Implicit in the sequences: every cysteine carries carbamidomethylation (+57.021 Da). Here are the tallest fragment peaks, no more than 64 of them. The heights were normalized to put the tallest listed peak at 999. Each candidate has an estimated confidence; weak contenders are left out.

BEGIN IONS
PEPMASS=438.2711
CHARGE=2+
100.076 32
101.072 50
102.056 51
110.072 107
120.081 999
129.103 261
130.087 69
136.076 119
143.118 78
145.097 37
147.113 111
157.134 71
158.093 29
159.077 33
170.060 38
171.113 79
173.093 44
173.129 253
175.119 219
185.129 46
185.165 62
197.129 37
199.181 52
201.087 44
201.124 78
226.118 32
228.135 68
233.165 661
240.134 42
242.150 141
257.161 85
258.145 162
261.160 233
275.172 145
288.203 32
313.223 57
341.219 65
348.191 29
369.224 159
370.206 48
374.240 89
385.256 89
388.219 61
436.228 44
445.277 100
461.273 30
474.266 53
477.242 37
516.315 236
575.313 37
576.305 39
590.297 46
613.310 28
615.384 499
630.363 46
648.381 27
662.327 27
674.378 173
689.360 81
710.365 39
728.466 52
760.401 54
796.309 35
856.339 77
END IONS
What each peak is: 120.081 = imm. F | 233.165 = a2 | 615.384 = y6 | 129.103 = y1-H2O | 516.315 = y5 | 261.160 = b2 | 258.145 = y2-NH3 | 275.172 = y2 | 242.150 = internal VAA | 147.113 = y1 | 445.277 = y4 | 374.240 = y3 | 257.161 = y2-H2O | 171.113 = internal VA | 143.118 = internal VA-CO | 130.087 = y1-NH3 | 228.135 = internal VQ | 341.219 = internal VAAV | 728.466 = y7 | 101.072 = imm. Q | 370.206 = internal AAVQ
Putative IDs:
- FLVAAVQK [99%]
Molecular formula: C42H70N10O10; Calculated monoisotopic mass: 874.5276 Da; Mass error: +0.0 ppm; Bonds covered: 7 of 7; Protein's organism: Trypanosoma brucei; Neutral mass: 874.528 Da; Residues whose order the peaks leave open: none

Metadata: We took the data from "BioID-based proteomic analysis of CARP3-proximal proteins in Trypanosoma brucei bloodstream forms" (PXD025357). Derived from Trypanosoma brucei. Experimental condition: material: cells; time: bloodstream form. Proteins were subjected to digestion with trypsin. Which instrument? Q Exactive. Processing: isotope clusters collapsed and converted to charge 1; other peaks left as measured.